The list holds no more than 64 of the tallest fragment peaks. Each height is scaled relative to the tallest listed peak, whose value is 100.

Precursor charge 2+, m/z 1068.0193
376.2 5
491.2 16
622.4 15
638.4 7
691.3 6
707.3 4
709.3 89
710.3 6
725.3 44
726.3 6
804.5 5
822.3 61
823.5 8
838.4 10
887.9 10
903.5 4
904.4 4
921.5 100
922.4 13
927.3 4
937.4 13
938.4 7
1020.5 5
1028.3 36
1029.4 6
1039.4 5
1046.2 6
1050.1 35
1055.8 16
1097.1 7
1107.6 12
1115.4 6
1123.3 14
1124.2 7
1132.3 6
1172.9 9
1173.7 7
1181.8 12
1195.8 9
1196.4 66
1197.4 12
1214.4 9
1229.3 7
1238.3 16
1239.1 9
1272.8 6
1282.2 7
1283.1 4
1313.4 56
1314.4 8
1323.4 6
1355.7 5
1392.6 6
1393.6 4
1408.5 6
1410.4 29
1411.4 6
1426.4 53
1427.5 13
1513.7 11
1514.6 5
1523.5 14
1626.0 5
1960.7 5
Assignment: [Delta:H(2)C(2)]-ELQSQISDTSVVLSMDNSR
Confidence in the match: good, 90%
Monoisotopic mass: 2134.0212 Da
Error: +1.3 ppm
Cleavages seen: 12 of 18
Residues the ladder does not order: E1-Q5, S7-D8, N17-S18
Peaks accounted for:
y8	921.5
y6	709.3
b11-18	1196.4
y7	822.3
b12	1313.4
b13	1426.4
b6	725.3
b9	1028.3
y13	1410.4
y4	491.2
y5	622.4
y14	1523.5
b13 isotope	1427.5
y8 isotope	922.4
b11-18 isotope	1197.4
y10	1107.6
b14	1513.7
b11	1214.4
b12 isotope	1314.4
y13 isotope	1411.4
y13-18	1392.6
y6-18	691.3
y6 isotope	710.3
b9 isotope	1029.4
b6 isotope	726.3
b10	1115.4
y9	1020.5
b18	1960.7
y3	376.2
b14 isotope	1514.6
y7-18	804.5
b8	927.3
y8-18	903.5
b6-18	707.3

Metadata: Species of origin: Homo sapiens. Experimental condition: strain: MCF-7; material: cells; extract: immunoprecipitate, in-gel trypsin digest. Cleavage enzyme: trypsin. Fragment m/z values are accurate only to about 0.5.